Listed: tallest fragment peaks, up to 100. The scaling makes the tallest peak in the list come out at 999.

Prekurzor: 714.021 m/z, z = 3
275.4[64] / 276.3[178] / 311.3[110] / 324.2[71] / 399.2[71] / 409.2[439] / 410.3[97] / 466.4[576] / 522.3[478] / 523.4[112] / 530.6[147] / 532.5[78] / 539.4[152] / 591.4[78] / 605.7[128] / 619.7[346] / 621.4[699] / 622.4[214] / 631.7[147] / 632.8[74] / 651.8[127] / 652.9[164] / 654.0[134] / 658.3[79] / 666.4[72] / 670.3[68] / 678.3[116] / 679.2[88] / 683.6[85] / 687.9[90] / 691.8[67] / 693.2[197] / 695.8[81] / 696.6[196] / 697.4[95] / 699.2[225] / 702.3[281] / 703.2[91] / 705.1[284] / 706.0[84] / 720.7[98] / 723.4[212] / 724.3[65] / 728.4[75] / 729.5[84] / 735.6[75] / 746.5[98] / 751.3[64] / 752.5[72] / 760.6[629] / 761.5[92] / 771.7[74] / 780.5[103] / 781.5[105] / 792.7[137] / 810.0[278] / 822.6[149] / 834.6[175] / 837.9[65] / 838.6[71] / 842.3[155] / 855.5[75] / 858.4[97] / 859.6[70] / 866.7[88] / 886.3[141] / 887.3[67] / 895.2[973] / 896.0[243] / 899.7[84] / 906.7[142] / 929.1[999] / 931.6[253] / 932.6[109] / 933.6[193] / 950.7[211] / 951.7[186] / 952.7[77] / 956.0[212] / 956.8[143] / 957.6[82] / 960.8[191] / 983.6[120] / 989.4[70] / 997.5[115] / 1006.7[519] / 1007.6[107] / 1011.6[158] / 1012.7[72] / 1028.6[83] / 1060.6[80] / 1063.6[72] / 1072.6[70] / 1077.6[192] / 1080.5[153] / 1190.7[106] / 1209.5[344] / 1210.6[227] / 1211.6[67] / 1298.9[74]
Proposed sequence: (+57.02)-YMNDEKIEEPNVVLPHR
Confidence: toss-up
Other candidates: YM(+57.02)NDEKIEEPNVVLPHR, long shot
Too few site-determining ions to place the modification firmly.
Fragment annotation (first sequence): y(3) = 409.2; y(4) = 522.3; y(5) = 621.4; y(7) = 834.6; y(8) = 931.6; y(8)(2+) = 466.4; y(9) = 1060.6; y(11)(2+) = 651.8; y(13)(2+) = 780.5; y(14)(2+) = 837.9; y(15)(2+) = 895.2; y(16)(2+) = 960.8; b(8) = 1080.5; b(9) = 1209.5; b(9)(2+) = 605.7; b(12)(2+) = 760.6; b(13)(2+) = 810.0; b(14)(2+) = 866.7; b(16)(2+) = 983.6; b(12)-H2O(2+) = 751.3; a(2) = 324.2; y(5)(2+) or y(8)(3+) = 311.3; y(3) iso1 = 410.3; y(4) iso1 = 523.4; y(5) iso1 = 622.4; y(8) iso1 = 932.6; b(9) iso1 = 1210.6

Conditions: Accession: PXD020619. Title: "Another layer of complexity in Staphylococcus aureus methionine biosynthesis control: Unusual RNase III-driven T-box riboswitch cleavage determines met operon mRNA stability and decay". The analysed material came from Staphylococcus aureus subsp. aureus str. Newman. Sample conditions: strain: Newman; material: cells; medium: chemically defined medium without methionine; treatment: methionine addition after methionine deprivation; dose: 10 mM methionine; time: 240 min after methionine addition; method: Orbitrap Elite, label-free. The protease used was trypsin. Ion dissociation was performed by CID. The fragment scans are low resolution (about ±0.5 m/z).